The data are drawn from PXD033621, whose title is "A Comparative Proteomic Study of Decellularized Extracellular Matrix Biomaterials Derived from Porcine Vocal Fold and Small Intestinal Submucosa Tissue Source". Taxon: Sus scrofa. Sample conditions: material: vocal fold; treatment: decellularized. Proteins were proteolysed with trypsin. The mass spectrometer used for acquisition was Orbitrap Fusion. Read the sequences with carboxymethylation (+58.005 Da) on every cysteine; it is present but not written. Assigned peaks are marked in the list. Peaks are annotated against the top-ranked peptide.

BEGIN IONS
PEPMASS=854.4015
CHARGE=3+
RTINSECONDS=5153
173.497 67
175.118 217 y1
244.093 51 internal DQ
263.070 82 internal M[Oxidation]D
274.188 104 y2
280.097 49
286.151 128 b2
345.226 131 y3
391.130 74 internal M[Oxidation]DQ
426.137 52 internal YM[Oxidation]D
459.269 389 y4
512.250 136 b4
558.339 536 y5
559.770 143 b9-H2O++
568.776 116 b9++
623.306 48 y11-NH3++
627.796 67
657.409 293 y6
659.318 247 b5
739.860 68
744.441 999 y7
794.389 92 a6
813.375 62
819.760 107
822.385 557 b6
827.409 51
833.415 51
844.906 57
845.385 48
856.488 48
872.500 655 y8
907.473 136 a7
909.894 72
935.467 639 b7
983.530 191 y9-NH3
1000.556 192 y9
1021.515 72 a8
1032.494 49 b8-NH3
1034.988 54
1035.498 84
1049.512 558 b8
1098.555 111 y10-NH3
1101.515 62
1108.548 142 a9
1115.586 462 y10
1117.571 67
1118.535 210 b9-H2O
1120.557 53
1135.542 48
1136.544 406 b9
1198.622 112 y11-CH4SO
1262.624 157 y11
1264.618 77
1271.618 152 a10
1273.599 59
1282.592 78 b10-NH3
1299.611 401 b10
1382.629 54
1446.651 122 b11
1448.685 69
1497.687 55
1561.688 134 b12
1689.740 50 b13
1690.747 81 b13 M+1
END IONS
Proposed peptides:
1) [Formyl]-TRPEFYLNSYM[Oxidation]DQQSVVNAVR (moderate)
2) T[Formyl]RPEFYLNSYM[Oxidation]DQQSVVNAVR (very weak)